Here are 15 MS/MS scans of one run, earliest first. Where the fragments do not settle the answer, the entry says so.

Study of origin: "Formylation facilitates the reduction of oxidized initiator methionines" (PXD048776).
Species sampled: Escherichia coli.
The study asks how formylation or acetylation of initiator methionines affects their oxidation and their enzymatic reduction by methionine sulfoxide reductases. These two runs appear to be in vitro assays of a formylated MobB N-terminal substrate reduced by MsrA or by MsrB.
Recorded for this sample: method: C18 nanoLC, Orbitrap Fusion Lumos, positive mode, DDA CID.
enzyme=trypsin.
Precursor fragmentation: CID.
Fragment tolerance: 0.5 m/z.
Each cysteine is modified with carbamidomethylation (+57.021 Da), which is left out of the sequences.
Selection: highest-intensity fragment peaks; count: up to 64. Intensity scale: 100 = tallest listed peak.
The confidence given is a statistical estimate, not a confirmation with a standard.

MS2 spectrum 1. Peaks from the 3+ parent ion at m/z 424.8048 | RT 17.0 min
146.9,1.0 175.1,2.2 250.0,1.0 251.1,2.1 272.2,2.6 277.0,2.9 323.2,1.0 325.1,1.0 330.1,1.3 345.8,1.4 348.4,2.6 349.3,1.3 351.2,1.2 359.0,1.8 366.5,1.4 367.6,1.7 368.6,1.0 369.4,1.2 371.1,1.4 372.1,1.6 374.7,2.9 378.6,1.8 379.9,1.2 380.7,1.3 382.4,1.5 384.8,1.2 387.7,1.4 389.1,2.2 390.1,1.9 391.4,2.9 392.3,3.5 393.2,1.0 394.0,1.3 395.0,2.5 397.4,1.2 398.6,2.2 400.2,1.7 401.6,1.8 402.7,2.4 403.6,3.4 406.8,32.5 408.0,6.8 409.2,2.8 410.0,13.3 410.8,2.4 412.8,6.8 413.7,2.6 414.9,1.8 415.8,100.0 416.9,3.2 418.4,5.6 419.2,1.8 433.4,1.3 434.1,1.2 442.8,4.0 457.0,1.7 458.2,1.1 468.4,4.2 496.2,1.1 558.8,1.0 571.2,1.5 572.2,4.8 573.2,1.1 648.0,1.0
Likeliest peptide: no confident match

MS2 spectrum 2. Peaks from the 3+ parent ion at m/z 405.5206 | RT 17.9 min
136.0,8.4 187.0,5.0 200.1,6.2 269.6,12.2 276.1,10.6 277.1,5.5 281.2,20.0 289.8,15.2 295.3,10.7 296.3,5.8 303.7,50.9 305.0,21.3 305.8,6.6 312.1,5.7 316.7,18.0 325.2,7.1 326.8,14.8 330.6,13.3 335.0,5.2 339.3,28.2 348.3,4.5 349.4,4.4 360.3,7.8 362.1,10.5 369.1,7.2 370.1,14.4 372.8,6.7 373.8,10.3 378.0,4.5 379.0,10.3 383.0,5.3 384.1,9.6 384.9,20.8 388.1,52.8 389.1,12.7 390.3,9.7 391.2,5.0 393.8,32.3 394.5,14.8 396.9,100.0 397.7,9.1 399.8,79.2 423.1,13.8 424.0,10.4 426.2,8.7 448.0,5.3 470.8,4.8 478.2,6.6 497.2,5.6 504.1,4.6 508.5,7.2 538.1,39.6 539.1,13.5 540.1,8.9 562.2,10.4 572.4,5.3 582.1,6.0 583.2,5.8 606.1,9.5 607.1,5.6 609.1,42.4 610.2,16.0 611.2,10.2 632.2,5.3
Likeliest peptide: AKDYQADM(+15.99)TR - 0.99
Mods: oxidation on M8
Theoretical neutral mass: 1213.5397 Da
Bonds covered: 7 of 9
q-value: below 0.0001
Annotation: 136.0 immonium Y, 200.1 b2, 269.6 y4^2, 276.1 y2, 303.7 b5^2, 305.0 y5^2, 339.3 b6^2, 369.1 y6^2, 396.9 b7^2, 399.8 prec-H2O^3, 423.1 y3, 478.2 b4, 538.1 y4, 539.1 y4 isotope, 572.4 y9^2, 606.1 b5, 609.1 y5, 610.2 y5 isotope

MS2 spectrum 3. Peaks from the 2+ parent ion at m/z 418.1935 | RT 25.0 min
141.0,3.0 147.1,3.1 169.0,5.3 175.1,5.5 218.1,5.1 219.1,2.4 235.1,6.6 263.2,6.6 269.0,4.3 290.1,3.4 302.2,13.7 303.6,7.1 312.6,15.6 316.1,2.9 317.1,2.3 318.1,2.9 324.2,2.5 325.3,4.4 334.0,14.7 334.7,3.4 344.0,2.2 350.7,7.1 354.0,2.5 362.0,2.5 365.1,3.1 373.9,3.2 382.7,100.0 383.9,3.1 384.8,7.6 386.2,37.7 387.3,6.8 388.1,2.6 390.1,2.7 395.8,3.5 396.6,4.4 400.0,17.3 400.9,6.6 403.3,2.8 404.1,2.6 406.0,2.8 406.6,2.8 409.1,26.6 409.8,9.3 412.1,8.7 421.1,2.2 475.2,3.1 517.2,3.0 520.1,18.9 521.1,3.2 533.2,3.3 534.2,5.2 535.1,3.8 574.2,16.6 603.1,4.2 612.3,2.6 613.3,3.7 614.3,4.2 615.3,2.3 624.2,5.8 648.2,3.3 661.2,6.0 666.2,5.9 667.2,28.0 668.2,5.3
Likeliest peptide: APM(+15.99)VMDR - 0.99
Mods: oxidation on M3
Theoretical neutral mass: 834.3728 Da
Bonds covered: 6 of 6
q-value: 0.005
Annotation: 141.0 a2, 169.0 b2, 175.1 y1, 290.1 y2, 316.1 b3, 334.0 y5^2, 382.7 y6^2, 409.1 prec-H2O^2, 421.1 y3, 520.1 y4, 521.1 y4 isotope, 661.2 b6, 667.2 y5, 668.2 y5 isotope

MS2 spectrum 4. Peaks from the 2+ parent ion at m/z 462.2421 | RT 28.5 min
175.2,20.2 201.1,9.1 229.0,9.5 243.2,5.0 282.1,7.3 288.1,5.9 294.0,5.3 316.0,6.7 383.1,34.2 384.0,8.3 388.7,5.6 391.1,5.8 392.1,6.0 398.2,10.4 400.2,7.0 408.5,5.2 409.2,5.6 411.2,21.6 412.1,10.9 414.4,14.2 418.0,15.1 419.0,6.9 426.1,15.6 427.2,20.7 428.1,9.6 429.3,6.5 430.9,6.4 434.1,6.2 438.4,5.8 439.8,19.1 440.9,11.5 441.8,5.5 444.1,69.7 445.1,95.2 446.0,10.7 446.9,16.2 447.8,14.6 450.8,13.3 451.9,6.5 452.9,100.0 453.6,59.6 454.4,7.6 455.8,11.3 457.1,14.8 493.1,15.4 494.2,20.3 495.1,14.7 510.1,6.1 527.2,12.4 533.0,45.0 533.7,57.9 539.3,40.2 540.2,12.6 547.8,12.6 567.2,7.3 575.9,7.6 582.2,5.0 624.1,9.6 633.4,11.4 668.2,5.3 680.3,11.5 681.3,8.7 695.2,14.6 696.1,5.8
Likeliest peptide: RSLSWM(+15.99)K - 0.80
Annotation: 294.0 y2, 427.2 b4-NH3, 444.1 b4, 452.9 prec-H2O^2, 567.2 y4, 680.3 y5

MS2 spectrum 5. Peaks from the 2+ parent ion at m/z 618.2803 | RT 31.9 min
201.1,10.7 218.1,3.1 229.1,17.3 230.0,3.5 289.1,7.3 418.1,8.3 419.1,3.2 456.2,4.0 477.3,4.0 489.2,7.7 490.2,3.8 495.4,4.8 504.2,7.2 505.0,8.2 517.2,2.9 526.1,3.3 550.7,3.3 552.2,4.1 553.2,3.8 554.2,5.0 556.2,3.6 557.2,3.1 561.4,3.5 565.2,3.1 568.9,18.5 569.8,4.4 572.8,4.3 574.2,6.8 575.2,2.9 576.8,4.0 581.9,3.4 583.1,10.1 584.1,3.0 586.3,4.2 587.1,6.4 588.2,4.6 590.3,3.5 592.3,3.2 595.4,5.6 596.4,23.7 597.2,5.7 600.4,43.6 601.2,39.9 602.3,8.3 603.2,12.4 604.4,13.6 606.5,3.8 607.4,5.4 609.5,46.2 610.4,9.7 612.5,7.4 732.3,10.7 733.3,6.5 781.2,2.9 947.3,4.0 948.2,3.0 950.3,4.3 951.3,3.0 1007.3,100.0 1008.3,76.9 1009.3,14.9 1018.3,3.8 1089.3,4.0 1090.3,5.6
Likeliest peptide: none found

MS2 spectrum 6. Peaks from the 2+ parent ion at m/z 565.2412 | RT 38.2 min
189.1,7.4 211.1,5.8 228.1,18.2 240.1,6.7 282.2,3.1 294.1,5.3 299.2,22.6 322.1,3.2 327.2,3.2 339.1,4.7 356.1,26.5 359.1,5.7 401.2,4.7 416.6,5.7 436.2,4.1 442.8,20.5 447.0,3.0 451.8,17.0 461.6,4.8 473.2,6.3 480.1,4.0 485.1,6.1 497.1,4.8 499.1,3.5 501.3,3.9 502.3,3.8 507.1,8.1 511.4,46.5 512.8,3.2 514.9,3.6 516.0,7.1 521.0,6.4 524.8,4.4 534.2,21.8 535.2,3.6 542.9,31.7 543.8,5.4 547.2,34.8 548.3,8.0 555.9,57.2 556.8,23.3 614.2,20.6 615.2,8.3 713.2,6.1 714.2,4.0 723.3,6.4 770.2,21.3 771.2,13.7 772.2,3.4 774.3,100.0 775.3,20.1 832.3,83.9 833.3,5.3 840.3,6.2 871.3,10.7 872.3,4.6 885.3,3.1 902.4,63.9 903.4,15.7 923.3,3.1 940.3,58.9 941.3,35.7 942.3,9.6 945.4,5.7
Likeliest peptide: none found

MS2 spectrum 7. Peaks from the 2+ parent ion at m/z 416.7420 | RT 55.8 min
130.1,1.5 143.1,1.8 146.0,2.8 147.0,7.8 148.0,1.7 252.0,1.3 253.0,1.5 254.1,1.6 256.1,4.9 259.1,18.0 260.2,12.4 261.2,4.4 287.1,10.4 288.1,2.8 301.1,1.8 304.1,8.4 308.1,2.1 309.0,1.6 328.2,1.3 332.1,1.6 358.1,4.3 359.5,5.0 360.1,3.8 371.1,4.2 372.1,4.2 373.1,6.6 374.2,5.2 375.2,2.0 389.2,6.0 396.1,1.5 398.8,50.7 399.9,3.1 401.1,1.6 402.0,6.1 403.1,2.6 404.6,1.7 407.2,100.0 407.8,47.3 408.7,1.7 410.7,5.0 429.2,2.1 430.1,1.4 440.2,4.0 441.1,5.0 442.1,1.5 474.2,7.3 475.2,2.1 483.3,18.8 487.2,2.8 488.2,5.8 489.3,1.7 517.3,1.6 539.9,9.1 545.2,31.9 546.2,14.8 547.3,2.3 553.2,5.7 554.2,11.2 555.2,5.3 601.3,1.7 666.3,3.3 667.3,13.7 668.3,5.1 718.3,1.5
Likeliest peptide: ETKDVLK - 0.35
Annotation: 147.0 y1, 287.1 b5^2, 407.8 prec-H2O^2

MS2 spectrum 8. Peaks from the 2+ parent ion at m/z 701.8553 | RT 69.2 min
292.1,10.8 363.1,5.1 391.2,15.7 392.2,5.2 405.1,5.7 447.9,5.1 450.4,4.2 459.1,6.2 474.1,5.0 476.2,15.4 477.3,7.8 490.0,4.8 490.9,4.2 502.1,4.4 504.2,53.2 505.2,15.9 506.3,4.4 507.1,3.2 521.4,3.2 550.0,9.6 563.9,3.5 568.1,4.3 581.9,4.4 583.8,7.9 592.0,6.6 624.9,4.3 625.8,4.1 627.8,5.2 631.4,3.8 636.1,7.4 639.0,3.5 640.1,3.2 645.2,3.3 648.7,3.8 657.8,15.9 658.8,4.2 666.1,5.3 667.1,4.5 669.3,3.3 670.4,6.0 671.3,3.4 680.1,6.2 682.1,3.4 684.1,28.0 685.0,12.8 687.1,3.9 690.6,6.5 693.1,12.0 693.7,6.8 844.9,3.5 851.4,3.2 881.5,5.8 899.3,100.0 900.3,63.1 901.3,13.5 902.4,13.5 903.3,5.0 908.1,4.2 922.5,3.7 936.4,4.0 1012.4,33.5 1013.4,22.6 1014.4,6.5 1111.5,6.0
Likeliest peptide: GYAVLPYATEYR - 0.80
Annotation: 292.1 b3, 363.1 a4, 391.2 b4, 392.2 b4 isotope, 476.2 a5, 504.2 b5, 505.2 b5 isotope, 568.1 y4, 693.1 prec-H2O^2, 899.3 y7, 900.3 y7 isotope, 936.4 b9, 1012.4 y8, 1013.4 y8 isotope, 1111.5 y9

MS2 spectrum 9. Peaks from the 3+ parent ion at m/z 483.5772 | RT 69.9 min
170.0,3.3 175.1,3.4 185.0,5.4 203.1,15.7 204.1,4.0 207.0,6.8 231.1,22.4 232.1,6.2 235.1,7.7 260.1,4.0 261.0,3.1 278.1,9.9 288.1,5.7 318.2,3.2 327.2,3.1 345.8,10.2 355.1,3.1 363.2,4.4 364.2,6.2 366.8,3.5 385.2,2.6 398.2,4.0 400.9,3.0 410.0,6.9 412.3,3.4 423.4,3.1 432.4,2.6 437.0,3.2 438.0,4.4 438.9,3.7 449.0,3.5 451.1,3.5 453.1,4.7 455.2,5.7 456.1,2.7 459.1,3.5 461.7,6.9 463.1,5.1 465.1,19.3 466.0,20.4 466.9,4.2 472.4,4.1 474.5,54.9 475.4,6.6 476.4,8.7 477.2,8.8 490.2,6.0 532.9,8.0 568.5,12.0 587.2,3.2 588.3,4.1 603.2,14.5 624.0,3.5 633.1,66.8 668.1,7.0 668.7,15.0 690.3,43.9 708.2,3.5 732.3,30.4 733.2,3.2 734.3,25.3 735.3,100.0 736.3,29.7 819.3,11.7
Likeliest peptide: LAEAFAEYLHER - 0.90
Mods: none
Theoretical neutral mass: 1447.7096 Da
Bonds covered: 7 of 11
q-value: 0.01
Annotation: 175.1 y1, 185.0 b2, 385.2 b4, 532.9 y8^2, 568.5 y9^2, 603.2 b6, 633.1 y10^2, 668.7 y11^2, 732.3 b7, 733.2 b7 isotope

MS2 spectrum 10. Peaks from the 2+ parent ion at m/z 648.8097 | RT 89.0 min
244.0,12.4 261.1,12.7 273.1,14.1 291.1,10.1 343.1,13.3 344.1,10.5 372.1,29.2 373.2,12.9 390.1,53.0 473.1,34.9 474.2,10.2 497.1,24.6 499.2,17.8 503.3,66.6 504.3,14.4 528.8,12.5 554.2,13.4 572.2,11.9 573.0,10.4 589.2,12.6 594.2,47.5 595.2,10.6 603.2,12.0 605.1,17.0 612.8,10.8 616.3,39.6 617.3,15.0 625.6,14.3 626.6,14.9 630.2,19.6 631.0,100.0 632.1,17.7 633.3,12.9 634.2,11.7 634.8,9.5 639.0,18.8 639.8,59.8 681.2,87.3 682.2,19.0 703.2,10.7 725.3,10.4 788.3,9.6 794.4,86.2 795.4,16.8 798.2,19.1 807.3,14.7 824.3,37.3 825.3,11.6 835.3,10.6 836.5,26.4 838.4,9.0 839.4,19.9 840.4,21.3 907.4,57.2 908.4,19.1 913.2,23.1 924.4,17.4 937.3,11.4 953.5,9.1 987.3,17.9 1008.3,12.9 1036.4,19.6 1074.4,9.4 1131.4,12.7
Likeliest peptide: none found

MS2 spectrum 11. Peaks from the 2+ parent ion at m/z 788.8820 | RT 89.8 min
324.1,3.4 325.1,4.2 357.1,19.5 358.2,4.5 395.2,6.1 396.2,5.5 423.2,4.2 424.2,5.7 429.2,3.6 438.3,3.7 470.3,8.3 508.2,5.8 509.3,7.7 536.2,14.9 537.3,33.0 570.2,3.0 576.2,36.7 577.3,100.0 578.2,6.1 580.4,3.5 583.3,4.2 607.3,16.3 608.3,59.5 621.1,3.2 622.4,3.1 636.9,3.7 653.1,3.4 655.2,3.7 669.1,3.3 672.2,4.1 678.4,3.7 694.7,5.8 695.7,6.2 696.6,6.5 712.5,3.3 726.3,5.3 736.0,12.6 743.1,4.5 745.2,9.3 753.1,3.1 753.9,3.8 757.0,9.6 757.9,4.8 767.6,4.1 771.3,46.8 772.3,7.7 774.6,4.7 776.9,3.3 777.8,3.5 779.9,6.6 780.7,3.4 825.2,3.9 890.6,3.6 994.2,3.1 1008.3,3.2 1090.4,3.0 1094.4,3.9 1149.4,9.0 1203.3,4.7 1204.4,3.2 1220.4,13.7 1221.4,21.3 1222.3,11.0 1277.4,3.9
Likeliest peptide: GMFSM(+15.99)M(+15.99)NYLLPLK - 0.90
Mods: oxidation on M5 and oxidation on M6
Theoretical neutral mass: 1575.7499 Da
Bonds covered: 5 of 12
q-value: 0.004
Annotation: 357.1 y3, 358.2 y3 isotope, 395.2 a4, 423.2 b4, 470.3 y4, 570.2 b5, 583.3 y5, 994.2 b8, 1090.4 b9-NH3, 1203.3 b10-NH3, 1204.4 b10-NH3 isotope, 1220.4 b10

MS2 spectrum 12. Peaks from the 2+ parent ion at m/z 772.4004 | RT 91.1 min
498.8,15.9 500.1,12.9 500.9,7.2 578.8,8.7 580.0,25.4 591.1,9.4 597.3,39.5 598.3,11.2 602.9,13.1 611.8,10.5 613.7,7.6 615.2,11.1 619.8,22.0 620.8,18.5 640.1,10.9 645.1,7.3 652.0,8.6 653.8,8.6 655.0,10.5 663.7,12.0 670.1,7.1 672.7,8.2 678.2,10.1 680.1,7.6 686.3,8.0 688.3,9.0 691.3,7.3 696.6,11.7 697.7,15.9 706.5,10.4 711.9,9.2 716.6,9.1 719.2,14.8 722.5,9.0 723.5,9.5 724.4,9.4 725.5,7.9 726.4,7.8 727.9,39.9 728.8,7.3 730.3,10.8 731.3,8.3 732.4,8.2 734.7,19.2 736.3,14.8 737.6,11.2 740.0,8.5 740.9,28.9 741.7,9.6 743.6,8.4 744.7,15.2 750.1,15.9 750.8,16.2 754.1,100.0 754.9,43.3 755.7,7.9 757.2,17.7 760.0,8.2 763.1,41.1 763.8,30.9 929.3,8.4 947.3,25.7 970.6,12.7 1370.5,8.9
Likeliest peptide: (-17.03)-QLENM(+15.99)FGQPLLVR - 0.90
Mods: cyclisation to pyroglutamate on the N-terminus and oxidation on M5
Theoretical neutral mass: 1542.7864 Da
Bonds covered: 3 of 12
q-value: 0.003
Annotation: 500.1 y4, 597.3 y5, 615.2 b5, 763.1 prec-H2O^2, 929.3 b8-H2O or y8, 947.3 b8

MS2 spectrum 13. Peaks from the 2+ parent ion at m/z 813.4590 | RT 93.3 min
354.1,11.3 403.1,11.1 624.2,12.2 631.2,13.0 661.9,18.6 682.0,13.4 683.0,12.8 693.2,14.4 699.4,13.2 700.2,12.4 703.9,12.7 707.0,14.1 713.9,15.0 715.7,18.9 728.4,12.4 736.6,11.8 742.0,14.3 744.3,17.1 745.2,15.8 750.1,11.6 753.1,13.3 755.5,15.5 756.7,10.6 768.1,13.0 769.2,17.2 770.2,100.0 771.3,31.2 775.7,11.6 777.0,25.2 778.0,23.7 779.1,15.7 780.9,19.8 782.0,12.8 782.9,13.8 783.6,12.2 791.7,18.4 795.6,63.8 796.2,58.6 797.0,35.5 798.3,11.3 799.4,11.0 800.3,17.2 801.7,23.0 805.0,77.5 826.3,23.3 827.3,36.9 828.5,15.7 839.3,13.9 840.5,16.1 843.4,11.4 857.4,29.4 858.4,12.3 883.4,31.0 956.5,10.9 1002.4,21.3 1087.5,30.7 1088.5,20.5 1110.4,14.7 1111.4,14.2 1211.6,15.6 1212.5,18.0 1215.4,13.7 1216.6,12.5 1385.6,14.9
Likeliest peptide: SIVDPSALVIDLGAQK - 0.65
Annotation: 403.1 y4, 631.2 y6, 744.3 y7, 770.2 y15^2, 783.6 b8, 843.4 y8, 956.5 y9, 1110.4 b11, 1211.6 y12

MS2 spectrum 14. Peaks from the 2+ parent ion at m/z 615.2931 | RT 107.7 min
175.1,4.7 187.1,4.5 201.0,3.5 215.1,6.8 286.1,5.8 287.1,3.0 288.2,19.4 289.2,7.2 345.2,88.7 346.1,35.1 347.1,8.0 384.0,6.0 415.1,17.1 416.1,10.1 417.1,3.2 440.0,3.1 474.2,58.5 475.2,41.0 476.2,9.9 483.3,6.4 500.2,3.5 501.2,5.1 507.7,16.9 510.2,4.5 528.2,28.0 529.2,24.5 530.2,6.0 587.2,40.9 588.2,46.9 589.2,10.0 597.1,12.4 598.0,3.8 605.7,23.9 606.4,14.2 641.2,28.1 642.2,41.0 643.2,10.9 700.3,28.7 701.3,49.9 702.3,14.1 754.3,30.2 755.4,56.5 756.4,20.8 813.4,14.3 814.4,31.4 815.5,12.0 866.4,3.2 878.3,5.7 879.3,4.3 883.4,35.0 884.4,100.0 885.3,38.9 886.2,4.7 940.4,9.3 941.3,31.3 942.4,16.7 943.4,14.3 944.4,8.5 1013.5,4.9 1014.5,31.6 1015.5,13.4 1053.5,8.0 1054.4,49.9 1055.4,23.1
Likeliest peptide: unidentified

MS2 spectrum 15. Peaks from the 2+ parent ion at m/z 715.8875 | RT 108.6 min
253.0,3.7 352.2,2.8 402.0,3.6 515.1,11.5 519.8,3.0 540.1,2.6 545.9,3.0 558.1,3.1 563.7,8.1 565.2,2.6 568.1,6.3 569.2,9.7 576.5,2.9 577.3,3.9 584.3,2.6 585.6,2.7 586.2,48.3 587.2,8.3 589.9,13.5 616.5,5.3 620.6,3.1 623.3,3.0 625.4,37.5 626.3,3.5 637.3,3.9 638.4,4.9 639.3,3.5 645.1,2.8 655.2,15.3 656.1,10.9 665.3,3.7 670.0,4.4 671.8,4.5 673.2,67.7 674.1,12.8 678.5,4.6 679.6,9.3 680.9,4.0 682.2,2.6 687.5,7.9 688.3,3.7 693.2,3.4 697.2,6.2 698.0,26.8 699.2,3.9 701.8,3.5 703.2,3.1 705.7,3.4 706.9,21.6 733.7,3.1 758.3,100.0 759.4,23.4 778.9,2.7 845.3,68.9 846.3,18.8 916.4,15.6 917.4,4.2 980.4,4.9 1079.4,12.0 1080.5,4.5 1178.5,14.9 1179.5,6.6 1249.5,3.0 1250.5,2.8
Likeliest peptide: no peptide assigned